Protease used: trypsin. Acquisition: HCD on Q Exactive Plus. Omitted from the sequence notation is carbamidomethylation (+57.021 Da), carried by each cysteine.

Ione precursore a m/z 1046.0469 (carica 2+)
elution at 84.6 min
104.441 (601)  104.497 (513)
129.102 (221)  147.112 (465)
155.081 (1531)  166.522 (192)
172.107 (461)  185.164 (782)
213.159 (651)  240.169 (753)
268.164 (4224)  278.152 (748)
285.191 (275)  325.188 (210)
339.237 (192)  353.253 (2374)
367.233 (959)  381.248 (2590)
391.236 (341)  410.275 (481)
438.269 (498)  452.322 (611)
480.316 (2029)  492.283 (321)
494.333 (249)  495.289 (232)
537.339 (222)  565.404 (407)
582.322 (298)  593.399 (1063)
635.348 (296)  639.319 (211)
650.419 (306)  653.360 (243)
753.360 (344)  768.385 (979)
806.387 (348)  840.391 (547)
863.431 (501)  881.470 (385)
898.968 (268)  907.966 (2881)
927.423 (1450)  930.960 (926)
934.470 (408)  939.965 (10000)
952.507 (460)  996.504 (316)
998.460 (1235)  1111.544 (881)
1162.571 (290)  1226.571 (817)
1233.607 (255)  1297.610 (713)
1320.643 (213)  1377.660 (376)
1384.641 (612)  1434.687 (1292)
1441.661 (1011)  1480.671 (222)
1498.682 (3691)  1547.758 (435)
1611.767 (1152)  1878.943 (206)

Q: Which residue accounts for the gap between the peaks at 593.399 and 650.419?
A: The peaks are 57.020 apart, matching glycine (G) with residue mass 57.021.

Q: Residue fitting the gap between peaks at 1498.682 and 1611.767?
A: The match is leucine or isoleucine (L/I): gap 113.085, residue mass 113.084.

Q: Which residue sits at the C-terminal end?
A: Lysine (K).

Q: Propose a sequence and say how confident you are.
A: VLPGLIGGSADLASSNM(+15.99)TLMK
Posterior probability: 99%

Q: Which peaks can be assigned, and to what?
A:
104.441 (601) [?]  104.497 (513) [?]
129.102 (221) [y1-H2O]  147.112 (465) [y1]
155.081 (1531) [int. PG]  166.522 (192) [?]
172.107 (461) [?]  185.164 (782) [a2]
213.159 (651) [b2]  240.169 (753) [?]
268.164 (4224) [int. LPG]  278.152 (748) [y2]
285.191 (275) [?]  325.188 (210) [?]
339.237 (192) [a4]  353.253 (2374) [?]
367.233 (959) [b4]  381.248 (2590) [int. LPGL]
391.236 (341) [y3]  410.275 (481) [?]
438.269 (498) [int. PGLIG]  452.322 (611) [a5]
480.316 (2029) [b5]  492.283 (321) [y4]
494.333 (249) [?]  495.289 (232) [int. PGLIGG]
537.339 (222) [?]  565.404 (407) [a6]
582.322 (298) [?]  593.399 (1063) [b6]
635.348 (296) [?]  639.319 (211) [y5]
650.419 (306) [b7]  653.360 (243) [?]
753.360 (344) [y6]  768.385 (979) [?]
806.387 (348) [y16++]  840.391 (547) [y7]
863.431 (501) [y8-CH4SO]  881.470 (385) [?]
898.968 (268) [?]  907.966 (2881) [y19-CH4SO++]
927.423 (1450) [y8]  930.960 (926) [y19-H2O++]
934.470 (408) [?]  939.965 (10000) [y19++]
952.507 (460) [?]  996.504 (316) [y20++]
998.460 (1235) [y9]  1111.544 (881) [y10]
1162.571 (290) [y11-CH4SO]  1226.571 (817) [y11]
1233.607 (255) [y12-CH4SO]  1297.610 (713) [y12]
1320.643 (213) [y13-CH4SO]  1377.660 (376) [y14-CH4SO]
1384.641 (612) [y13]  1434.687 (1292) [y15-CH4SO]
1441.661 (1011) [y14]  1480.671 (222) [y15-H2O]
1498.682 (3691) [y15]  1547.758 (435) [y16-CH4SO]
1611.767 (1152) [y16]  1878.943 (206) [?]